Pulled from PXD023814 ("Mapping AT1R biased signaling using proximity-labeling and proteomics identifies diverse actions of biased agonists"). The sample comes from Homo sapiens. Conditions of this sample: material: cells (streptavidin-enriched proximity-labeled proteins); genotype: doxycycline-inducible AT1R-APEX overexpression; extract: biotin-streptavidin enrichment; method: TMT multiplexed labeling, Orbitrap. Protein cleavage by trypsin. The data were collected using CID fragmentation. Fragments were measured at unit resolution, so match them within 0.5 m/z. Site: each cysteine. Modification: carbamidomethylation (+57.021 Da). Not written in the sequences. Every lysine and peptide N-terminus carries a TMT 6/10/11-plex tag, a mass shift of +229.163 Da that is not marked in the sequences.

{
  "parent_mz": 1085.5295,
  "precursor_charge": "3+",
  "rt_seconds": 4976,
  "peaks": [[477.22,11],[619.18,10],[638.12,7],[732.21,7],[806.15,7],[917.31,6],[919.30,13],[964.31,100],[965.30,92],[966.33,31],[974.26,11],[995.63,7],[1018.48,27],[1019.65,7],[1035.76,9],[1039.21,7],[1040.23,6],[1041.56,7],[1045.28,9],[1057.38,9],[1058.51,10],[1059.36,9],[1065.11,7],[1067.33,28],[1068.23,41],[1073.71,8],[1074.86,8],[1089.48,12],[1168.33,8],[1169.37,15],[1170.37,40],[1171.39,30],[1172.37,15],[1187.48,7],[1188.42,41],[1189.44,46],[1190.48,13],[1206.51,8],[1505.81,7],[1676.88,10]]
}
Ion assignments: 619.18 (y5+); 638.12 (b3+); 732.21 (y6+); 806.15 (b5+); 917.31 (y8+); 919.30 (b6+); 974.26 (y9+); 1018.48 (b7+); 1019.65 (b7+ 13C); 1045.28 (y10+); 1089.48 (b8+); 1168.33 (y22++); 1169.37 (b20++ or b9-NH3+); 1505.81 (b12+)
Interpretation: YMNPAIVAPDGFDIIDM[+15.9949]TAGGQINSDQR
Confidence: 90%
Modifications: oxidation on M17; Precursor error: +2.5 ppm; Explained intensity: 20%; Bond coverage: 11 of 27; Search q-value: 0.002; Protein match: Ras GTPase-activating-like protein IQGAP2 (IQGAP2, Q13576); Protein positions: 1108-1135; Taxon: Homo sapiens; Residues whose order the peaks leave open: Y1-N3, P4-A5, P9-F12, D13-T18, G21-Q22, N24-R28